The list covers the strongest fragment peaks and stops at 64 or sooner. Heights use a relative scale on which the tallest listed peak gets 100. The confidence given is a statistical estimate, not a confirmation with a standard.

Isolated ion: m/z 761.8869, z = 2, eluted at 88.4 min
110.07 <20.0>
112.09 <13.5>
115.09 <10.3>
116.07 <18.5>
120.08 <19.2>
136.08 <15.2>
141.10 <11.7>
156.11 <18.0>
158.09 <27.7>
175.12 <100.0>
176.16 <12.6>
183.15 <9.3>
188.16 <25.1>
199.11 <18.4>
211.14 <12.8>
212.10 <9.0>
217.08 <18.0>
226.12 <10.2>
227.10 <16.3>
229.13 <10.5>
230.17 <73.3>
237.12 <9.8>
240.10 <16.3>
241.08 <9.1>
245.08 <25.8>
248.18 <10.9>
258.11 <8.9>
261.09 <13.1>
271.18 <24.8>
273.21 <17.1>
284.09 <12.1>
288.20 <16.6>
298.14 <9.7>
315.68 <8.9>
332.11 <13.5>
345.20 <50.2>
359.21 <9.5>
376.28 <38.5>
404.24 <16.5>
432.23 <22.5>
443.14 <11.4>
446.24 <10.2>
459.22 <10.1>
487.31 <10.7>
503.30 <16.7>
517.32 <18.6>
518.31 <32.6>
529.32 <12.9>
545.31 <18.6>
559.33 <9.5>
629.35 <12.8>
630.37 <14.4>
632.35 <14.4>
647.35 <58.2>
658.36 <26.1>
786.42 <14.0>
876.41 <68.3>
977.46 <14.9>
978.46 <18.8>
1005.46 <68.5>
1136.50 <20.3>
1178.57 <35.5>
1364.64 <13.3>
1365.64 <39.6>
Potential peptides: {"[TMT6plex]-DSISEDEMVLR": 0.99}
Modified residues: a TMT 6/10/11-plex tag on the N-terminus
Theoretical neutral mass: 1521.7548 Da
Precursor mass error: +2.9 ppm
Matched intensity: 57%
Protein: WD and tetratricopeptide repeats protein 1 (WDTC1, Q8N5D0)
Protein positions: 510-520
Protein's organism: Homo sapiens
Stretches of unproven order: E5-D6
Peak annotations: 112.09 -> R-NH3 immonium, 158.09 -> y1-NH3, 175.12 -> y1, 217.08 -> internal SE, 230.17 -> whole tag, 245.08 -> internal ED, 261.09 -> internal EM, 271.18 -> y2-NH3, 288.20 -> y2, 332.11 -> internal SED, 345.20 -> b1, 404.24 -> a2, 432.23 -> b2, 517.32 -> a3, 518.31 -> y4, 545.31 -> b3, 632.35 -> b4, 647.35 -> y5, 876.41 -> b6, 977.46 -> a7, 978.46 -> y8, 1005.46 -> b7, 1136.50 -> b8, 1178.57 -> y10

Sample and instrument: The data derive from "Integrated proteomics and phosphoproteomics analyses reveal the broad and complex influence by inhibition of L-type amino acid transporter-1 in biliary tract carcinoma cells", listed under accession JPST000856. organism=Homo sapiens. Sample conditions: strain: KKU-213; material: biliary tract cancer cells; extract: whole proteome. Enzyme: trypsin. Measured on Q Exactive.